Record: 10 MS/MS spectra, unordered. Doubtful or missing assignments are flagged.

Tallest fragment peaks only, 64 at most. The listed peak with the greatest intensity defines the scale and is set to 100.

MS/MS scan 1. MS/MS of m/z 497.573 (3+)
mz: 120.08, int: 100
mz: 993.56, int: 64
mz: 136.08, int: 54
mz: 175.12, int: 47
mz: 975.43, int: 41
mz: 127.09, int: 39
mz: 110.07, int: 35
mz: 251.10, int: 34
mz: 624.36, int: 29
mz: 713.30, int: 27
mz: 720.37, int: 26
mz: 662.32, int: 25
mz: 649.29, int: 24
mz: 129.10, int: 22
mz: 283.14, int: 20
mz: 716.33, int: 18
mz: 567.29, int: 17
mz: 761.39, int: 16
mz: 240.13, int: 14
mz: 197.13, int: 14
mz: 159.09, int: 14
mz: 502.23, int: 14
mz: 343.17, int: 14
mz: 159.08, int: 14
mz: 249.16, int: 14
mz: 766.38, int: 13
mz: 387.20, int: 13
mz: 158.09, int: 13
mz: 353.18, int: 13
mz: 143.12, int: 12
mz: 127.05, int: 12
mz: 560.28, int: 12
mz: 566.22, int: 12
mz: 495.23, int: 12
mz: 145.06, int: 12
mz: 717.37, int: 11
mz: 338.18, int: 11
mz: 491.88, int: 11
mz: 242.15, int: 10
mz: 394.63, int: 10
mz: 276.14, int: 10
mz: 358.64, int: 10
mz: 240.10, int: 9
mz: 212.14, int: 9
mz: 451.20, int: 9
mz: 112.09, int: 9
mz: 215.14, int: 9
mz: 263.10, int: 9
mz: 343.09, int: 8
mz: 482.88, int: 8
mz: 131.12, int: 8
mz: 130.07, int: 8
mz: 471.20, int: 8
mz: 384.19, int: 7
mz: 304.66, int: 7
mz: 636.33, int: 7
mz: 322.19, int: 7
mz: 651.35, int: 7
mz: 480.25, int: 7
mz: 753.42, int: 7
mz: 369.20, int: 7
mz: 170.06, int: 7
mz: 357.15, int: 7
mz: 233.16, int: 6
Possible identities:
1) K[Carbamyl]GEHLAVFDEM[Oxidation]R [70%]
2) [Carbamyl]-KGEHLAVFDEM[Oxidation]R [10%]
3) something else [20%]
Assigned peaks (first sequence): y1 at 175.12 | y3 at 451.20 | y4 at 566.22 | y5 at 713.30 | y5(2+) at 357.15 | b4 at 495.23 | b5(2+) at 304.66 | y1-NH3 at 158.09 | y3-CH4SO at 387.20 | y4-CH4SO at 502.23 | y5-CH4SO at 649.29 | b6-NH3 at 662.32 | b7-NH3 at 761.39 | int. HLA at 322.19 | imm(H) at 110.07 | imm(R-NH3) at 112.09 | imm(F) at 120.08

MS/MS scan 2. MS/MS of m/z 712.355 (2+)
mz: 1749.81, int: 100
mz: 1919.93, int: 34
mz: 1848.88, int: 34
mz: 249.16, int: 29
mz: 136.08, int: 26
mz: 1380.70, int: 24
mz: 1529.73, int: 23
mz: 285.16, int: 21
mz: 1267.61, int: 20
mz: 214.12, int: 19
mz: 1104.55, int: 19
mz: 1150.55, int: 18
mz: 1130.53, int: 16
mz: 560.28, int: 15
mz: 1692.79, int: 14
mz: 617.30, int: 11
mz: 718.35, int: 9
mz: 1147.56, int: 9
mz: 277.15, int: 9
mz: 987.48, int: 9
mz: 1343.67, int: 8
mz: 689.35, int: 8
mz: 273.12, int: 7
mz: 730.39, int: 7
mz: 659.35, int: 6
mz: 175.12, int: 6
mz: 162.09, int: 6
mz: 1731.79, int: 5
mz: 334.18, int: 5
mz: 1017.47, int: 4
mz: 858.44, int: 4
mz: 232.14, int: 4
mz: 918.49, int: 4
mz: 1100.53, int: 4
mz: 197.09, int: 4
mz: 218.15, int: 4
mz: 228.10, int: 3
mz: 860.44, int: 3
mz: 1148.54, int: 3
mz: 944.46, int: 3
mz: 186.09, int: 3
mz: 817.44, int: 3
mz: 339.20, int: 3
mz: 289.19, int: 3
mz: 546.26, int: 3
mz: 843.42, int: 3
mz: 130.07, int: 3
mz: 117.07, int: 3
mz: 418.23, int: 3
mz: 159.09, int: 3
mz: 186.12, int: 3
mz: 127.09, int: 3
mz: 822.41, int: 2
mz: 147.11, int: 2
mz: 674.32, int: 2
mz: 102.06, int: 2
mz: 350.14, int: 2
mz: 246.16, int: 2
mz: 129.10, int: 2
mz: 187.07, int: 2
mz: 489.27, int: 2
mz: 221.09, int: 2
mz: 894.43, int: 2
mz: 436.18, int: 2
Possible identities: not identified

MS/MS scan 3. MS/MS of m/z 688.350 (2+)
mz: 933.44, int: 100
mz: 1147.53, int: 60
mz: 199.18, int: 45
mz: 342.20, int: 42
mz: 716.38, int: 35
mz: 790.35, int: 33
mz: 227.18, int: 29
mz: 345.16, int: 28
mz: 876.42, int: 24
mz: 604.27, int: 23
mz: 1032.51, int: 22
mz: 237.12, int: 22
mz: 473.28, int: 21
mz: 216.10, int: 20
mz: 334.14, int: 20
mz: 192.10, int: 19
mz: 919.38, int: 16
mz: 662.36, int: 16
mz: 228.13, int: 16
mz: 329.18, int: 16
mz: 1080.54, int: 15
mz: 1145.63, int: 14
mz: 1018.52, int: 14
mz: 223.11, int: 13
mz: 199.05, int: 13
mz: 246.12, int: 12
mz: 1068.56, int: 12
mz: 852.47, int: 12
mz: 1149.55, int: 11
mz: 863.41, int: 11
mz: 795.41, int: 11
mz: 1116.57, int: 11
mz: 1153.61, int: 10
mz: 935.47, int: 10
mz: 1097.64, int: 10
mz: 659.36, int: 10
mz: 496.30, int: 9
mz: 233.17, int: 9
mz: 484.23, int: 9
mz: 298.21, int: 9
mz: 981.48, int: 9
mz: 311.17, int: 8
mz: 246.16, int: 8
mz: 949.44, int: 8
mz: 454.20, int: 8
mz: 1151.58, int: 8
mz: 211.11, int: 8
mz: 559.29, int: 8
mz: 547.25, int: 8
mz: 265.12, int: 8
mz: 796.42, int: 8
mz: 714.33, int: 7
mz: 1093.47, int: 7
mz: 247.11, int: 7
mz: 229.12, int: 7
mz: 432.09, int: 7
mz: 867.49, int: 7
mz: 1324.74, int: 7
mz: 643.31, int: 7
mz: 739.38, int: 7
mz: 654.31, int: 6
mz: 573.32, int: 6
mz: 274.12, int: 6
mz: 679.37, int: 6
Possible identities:
1) LLDVGC[Carbamidomethyl]GWGGLAR picked at isotope +2 [90%]
Molecular formula: C60H96N18O17S
Matched intensity: 41%
Cleavages seen: 8 of 12
Stretches of unproven order: G9-L11, A12-R13
Assigned peaks: y2 at 246.16 | y5 at 473.28 | y6 at 659.36 | y7 at 716.38 | y8 at 876.42 | y9 at 933.44 | y10 at 1032.51 | y11 at 1147.53 | b2 at 227.18 | b3 at 342.20 | a2 at 199.18 | int. GGL at 228.13

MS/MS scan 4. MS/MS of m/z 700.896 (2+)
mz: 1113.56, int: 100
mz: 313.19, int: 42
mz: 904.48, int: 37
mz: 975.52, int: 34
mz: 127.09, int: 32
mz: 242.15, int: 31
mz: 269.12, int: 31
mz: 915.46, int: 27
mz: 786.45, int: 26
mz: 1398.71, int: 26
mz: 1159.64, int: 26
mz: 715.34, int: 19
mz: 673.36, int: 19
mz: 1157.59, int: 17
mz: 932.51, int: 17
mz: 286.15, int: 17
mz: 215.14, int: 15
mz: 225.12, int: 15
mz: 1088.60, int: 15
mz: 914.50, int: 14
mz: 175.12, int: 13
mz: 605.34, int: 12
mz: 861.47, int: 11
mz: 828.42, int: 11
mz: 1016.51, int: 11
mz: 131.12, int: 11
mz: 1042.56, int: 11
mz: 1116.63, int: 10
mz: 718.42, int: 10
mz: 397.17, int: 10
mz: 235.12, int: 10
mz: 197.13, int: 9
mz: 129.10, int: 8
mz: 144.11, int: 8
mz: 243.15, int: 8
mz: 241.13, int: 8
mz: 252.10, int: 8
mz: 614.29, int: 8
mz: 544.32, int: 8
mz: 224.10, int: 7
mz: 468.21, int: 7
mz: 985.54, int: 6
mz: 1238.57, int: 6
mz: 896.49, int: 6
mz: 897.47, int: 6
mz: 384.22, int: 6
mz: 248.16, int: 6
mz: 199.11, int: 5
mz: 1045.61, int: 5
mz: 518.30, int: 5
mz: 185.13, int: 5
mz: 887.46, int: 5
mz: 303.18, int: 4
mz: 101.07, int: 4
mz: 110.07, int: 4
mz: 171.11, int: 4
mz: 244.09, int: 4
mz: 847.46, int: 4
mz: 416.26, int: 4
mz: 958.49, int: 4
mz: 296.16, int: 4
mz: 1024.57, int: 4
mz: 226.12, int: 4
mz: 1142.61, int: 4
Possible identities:
1) LQALAGELSAK[Carbamyl]TR [90%]
Molecular formula: C59H105N19O20
Matched intensity: 31%
Cleavages seen: 9 of 12
Stretches of unproven order: L1-Q2, A10-T12
Assigned peaks: y1 at 175.12 | y4 at 518.30 | y5 at 605.34 | y6 at 718.42 | y7 at 847.46 | y8 at 904.48 | y9 at 975.52 | y10 at 1088.60 | y11 at 1159.64 | b2 at 242.15 | b3 at 313.19 | y8-NH3 at 887.46 | y9-NH3 at 958.49 | y11-NH3 at 1142.61 | b2-NH3 at 225.12 | b3-NH3 at 296.16 | int. QALA at 384.22 | imm(Q) at 101.07

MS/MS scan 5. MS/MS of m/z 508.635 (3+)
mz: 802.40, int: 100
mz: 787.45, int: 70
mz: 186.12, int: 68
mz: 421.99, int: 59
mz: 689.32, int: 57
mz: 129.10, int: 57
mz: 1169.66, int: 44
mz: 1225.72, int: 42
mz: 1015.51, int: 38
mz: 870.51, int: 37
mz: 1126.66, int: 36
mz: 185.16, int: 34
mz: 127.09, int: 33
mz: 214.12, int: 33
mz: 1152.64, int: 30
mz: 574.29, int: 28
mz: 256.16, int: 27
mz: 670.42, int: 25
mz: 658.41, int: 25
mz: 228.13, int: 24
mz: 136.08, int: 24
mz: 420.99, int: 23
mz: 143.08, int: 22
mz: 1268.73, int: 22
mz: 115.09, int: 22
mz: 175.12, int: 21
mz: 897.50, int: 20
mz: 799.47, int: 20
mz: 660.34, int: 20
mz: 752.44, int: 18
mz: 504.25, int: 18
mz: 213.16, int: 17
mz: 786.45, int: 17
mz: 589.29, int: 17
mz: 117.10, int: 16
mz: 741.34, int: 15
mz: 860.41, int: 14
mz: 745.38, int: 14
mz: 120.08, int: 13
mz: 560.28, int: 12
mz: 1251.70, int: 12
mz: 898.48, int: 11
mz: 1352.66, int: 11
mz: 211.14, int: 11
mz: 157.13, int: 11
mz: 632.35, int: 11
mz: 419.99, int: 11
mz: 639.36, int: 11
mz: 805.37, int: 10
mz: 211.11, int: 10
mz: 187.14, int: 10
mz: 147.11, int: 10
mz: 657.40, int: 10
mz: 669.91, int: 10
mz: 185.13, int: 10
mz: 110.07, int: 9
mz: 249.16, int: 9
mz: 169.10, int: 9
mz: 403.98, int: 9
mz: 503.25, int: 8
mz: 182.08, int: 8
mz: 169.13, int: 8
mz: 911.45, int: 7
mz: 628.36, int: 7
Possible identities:
1) AALVGAK[Carbamyl]AEGGPALKK [40%]
2) something else [60%]
Assigned peaks: y1 at 147.11 | y7 at 670.42 | y8 at 799.47 | y9 at 870.51 | y12 at 1169.66 | y13 at 1268.73 | b2 at 143.08 | b3 at 256.16 | y1-H2O at 129.10 | y12-NH3 at 1152.64 | y13-NH3 at 1251.70 | a2 at 115.09

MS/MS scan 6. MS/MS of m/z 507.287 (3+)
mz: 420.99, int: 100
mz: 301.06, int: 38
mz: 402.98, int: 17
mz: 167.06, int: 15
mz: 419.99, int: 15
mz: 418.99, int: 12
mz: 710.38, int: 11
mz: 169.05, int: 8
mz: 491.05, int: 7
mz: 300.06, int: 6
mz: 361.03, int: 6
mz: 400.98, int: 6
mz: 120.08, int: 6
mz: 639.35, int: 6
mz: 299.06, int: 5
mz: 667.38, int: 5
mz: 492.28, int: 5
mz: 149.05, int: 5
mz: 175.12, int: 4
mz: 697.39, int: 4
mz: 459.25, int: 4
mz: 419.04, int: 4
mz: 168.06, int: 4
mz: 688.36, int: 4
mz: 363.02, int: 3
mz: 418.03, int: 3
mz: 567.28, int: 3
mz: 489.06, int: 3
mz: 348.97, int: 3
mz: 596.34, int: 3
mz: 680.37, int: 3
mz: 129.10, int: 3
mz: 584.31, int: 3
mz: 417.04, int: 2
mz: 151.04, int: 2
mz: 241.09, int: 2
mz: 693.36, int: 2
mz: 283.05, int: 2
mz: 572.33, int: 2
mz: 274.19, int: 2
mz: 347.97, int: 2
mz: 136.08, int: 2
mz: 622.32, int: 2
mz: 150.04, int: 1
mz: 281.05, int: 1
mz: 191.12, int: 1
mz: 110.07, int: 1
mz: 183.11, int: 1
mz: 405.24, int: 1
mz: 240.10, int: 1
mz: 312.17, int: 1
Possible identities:
1) VGEALNLLAFSSK[Carbamyl]K [30%]
2) VGEALNLLAFSSKK[Carbamyl] [5%]
3) something else [65%]
Assigned peaks (first sequence): y3 at 405.24 | y4 at 492.28 | y5 at 639.35 | y6 at 710.38 | b7 at 697.39 | y5-NH3 at 622.32 | y6-NH3 at 693.36 | b6-NH3 at 567.28 | b7-NH3 at 680.37 | a2 at 129.10 | imm(F) at 120.08

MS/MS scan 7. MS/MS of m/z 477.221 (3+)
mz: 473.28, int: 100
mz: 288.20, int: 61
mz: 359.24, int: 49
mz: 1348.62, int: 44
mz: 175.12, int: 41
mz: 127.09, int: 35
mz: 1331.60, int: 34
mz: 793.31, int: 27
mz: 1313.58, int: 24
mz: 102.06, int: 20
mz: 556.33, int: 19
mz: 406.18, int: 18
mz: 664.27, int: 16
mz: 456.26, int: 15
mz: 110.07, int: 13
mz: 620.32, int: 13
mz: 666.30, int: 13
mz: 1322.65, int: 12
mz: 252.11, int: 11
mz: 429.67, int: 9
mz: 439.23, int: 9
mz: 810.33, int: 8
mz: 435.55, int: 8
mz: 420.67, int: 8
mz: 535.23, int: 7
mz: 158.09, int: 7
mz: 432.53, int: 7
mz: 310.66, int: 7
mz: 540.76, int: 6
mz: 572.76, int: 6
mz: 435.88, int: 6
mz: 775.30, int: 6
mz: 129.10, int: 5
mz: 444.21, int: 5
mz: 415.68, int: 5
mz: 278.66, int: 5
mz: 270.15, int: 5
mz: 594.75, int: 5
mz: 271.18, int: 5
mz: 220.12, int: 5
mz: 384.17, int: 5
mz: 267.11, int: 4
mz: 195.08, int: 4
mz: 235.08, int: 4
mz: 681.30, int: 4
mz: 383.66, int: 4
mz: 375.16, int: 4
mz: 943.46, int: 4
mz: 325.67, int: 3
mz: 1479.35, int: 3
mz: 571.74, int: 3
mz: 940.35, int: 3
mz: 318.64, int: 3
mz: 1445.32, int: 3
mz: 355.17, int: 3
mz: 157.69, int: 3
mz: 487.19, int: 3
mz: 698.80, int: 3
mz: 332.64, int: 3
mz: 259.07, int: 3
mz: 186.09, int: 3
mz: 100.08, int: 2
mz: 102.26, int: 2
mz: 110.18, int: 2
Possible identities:
1) K[Carbamyl]NHEEEM[Oxidation]NALR [70%]
2) [Carbamyl]-KNHEEEM[Oxidation]NALR [20%]
Assigned peaks (first sequence): y1 at 175.12 | y2 at 288.20 | y3 at 359.24 | y4 at 473.28 | y5 at 620.32 | y5(2+) at 310.66 | y9(2+) at 572.76 | b5 at 681.30 | b6 at 810.33 | y1-NH3 at 158.09 | y2-NH3 at 271.18 | y4-NH3 at 456.26 | y5-CH4SO(2+) at 278.66 | y9-CH4SO(2+) at 540.76 | b3-NH3 at 406.18 | b4-NH3 at 535.23 | b5-NH3 at 664.27 | b5-NH3(2+) at 332.64 | b6-NH3 at 793.31 | b7-NH3 at 940.35 | int. NA at 186.09 | int. NH at 252.11 | int. HE at 267.11 | imm(E) at 102.06 | imm(H) at 110.07

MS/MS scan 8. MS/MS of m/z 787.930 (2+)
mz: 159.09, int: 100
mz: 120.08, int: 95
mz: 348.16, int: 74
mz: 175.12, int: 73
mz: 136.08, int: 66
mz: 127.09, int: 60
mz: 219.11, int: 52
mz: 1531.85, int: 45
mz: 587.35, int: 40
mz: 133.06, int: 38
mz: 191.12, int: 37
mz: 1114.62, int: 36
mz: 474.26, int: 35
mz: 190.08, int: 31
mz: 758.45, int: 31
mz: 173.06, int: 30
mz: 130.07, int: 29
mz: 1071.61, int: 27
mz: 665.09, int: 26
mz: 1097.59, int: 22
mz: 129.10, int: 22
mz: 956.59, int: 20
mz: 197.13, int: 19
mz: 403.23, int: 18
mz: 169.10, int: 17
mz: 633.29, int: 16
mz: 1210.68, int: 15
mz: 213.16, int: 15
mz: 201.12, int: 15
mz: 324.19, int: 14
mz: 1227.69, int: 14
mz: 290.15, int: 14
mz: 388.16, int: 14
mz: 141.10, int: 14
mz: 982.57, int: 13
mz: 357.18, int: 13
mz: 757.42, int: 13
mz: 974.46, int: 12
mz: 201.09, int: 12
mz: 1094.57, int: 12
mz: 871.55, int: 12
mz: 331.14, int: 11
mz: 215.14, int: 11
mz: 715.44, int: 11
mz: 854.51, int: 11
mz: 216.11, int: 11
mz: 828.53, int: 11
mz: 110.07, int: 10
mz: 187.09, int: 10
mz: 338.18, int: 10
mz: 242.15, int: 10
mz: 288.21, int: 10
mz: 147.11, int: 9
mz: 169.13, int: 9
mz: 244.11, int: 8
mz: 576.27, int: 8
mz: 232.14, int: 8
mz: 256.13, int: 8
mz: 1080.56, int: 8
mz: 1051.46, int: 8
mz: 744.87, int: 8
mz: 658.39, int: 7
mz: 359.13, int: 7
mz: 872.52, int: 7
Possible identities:
1) FAELDQLK[Carbamyl]LALDR [90%]
Molecular formula: C70H115N19O22
Matched intensity: 43%
Cleavages seen: 11 of 12
From protein: Ubiquinone biosynthesis accessory factor UbiJ (ubiJ, A0A6A9JZS7)
Location: 180-192
Stretches of unproven order: F1-A2
Assigned peaks: y1 at 175.12 | y2 at 290.15 | y3 at 403.23 | y4 at 474.26 | y5 at 587.35 | y6 at 758.45 | y7 at 871.55 | y9 at 1114.62 | y10 at 1227.69 | b2 at 219.11 | b3 at 348.16 | b5 at 576.27 | y7-NH3 at 854.51 | y8-NH3 at 982.57 | y9-NH3 at 1097.59 | y10-NH3 at 1210.68 | a2 at 191.12 | int. AE at 201.09 | int. QL at 242.15 | int. LDQ at 357.18 | imm(F) at 120.08

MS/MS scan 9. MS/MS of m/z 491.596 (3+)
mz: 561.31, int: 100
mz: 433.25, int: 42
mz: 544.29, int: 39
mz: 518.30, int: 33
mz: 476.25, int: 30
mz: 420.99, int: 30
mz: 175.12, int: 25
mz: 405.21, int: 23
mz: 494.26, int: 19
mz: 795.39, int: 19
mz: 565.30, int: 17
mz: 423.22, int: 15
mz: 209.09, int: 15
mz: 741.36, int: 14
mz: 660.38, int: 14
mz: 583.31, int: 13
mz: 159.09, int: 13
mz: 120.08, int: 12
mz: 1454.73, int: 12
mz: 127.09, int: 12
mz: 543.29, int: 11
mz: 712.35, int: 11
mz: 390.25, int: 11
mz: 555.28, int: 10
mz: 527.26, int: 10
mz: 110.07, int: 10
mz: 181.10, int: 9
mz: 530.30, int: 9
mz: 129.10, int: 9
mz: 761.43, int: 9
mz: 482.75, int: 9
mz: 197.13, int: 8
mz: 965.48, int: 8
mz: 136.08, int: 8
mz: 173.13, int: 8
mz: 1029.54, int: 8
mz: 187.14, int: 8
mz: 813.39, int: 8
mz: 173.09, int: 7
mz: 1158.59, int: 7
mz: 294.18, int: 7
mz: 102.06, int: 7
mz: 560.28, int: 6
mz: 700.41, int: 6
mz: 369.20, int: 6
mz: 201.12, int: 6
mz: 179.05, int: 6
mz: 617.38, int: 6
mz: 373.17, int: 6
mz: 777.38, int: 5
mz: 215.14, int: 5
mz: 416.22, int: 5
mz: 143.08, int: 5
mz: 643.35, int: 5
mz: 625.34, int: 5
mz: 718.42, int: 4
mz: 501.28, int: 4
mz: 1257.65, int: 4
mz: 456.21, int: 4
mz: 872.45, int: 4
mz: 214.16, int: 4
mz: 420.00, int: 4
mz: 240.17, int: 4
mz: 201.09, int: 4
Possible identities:
1) EPLTAAETVQSK[Carbamyl]R [90%]
Molecular formula: C61H105N19O23
Matched intensity: 53%
Cleavages seen: 6 of 12
Stretches of unproven order: E1-A6, S11-K12
Assigned peaks: y1 at 175.12 | y3 at 433.25 | y4 at 561.31 | y5 at 660.38 | y6 at 761.43 | b6 at 583.31 | b7 at 712.35 | b8 at 813.39 | y3-NH3 at 416.22 | y4-NH3 at 544.29 | y5-NH3 at 643.35 | y7-H2O at 872.45 | b2-H2O at 209.09 | b4-H2O at 423.22 | b5-H2O at 494.26 | b6-H2O at 565.30 | b8-H2O at 795.39 | a1 at 102.06 | int. AA at 143.08 | int. TA at 173.09 | int. TV-CO at 173.13 | int. LT-CO at 187.14 | int. LT-H2O at 197.13 | int. AE at 201.09 | int. TV at 201.12 | int. LT at 215.14 | int. TAAE at 373.17

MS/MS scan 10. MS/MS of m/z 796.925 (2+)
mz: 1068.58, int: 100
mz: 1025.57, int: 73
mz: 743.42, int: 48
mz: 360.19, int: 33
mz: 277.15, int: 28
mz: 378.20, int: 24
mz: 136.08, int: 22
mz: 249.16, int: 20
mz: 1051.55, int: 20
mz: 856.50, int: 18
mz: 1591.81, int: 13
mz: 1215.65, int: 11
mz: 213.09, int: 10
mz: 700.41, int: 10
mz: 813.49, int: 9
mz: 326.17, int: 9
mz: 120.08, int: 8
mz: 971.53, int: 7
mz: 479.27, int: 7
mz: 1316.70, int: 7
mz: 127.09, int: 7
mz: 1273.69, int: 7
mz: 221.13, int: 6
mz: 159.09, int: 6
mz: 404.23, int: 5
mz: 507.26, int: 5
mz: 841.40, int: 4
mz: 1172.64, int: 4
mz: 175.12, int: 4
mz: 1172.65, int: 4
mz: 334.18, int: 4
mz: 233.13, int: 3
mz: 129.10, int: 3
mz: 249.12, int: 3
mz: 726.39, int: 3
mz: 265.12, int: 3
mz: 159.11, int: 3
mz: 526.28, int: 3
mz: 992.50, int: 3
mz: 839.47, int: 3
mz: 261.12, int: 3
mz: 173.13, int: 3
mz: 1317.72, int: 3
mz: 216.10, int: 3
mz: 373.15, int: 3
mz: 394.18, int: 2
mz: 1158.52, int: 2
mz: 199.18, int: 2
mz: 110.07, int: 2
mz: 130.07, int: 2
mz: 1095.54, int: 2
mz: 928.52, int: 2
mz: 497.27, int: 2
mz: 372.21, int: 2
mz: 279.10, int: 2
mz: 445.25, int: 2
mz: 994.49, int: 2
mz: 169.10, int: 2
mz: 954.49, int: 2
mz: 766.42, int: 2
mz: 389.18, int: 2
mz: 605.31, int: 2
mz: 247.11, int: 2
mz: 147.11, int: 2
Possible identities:
1) LYTFPDLPAK[Carbamyl]TQR [90%]
Molecular formula: C73H113N19O21
Matched intensity: 66%
Cleavages seen: 8 of 12
From protein: Putrescine-binding periplasmic protein SpuD (spuD, Q9I6J1)
Location: 342-354
Stretches of unproven order: L1-Y2, P8-K10, T11-Q12
Assigned peaks: y1 at 175.12 | y3 at 404.23 | y6 at 743.42 | y6(2+) at 372.21 | y7 at 856.50 | y8 at 971.53 | y9 at 1068.58 | y10 at 1215.65 | y11 at 1316.70 | b2 at 277.15 | b3 at 378.20 | y6-NH3 at 726.39 | y7-NH3 at 839.47 | y9-NH3 at 1051.55 | y9-NH3(2+) at 526.28 | b3-H2O at 360.19 | b4-H2O at 507.26 | a2 at 249.16 | int. PA at 169.10 | int. PD at 213.09 | int. TF-CO at 221.13 | int. YT-H2O at 247.11 | int. TF at 249.12 | int. YT at 265.12 | int. PDL at 326.17 | imm(F) at 120.08 | imm(Y) at 136.08

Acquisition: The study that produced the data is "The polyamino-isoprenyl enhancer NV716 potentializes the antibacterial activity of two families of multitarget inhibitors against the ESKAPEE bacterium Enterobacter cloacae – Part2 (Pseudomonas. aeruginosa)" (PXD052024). The sample was taken from Pseudomonas aeruginosa BWHPSA046. The peptides result from digestion with trypsin. Which instrument? Q Exactive Plus. Where isotope peaks gave a fragment's charge, it was converted to its singly charged m/z.